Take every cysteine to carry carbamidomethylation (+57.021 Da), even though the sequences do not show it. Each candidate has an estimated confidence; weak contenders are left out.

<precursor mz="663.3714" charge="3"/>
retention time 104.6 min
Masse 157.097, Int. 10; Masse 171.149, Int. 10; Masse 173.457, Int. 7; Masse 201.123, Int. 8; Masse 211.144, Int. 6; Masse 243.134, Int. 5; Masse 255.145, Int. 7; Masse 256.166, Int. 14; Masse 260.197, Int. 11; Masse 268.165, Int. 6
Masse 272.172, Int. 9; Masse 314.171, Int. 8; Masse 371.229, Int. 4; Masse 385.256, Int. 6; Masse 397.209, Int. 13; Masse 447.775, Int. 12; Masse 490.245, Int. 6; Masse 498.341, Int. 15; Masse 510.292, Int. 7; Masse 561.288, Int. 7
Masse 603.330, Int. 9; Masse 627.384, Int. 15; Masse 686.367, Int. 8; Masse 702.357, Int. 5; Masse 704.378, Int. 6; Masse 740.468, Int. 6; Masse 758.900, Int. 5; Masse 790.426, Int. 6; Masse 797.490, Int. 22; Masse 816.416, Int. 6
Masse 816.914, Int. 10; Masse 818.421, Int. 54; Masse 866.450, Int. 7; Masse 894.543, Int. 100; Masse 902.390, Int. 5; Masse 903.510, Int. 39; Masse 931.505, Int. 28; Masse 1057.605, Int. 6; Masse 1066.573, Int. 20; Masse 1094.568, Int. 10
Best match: RTMTLTNLYPGIEILPR (confidence 0.99)
Formula: C89H150N24O25S; Error: -0.0 ppm; Matched intensity: 78%; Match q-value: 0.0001; Taxon: Fusobacterium nucleatum; Precursor neutral mass: 1987.092 Da
Fragment ions: 211.144 -> internal LP, 243.134 -> internal IE, 255.145 -> y2-NH3, 268.165 -> internal PGI, 272.172 -> y2, 385.256 -> y3, 397.209 -> internal PGIE, 447.775 -> y8²⁺, 490.245 -> b4, 498.341 -> y4, 510.292 -> internal PGIEI, 603.330 -> b5, 627.384 -> y5, 686.367 -> b6-H2O, 704.378 -> b6, 740.468 -> y6, 790.426 -> a7, 797.490 -> y7, 818.421 -> b7, 894.543 -> y8, 903.510 -> a8, 931.505 -> b8, 1057.605 -> y9, 1066.573 -> a9, 1094.568 -> b9

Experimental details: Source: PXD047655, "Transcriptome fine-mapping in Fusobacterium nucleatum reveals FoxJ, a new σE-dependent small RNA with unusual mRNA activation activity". Sample from Fusobacterium nucleatum subsp. nucleatum ATCC 23726. Experimental condition: strain: ATCC 23726; material: cells; genome: NZ_CP028109.1. Proteins were subjected to digestion with trypsin. Instrument: Orbitrap Fusion (fragmentation by HCD).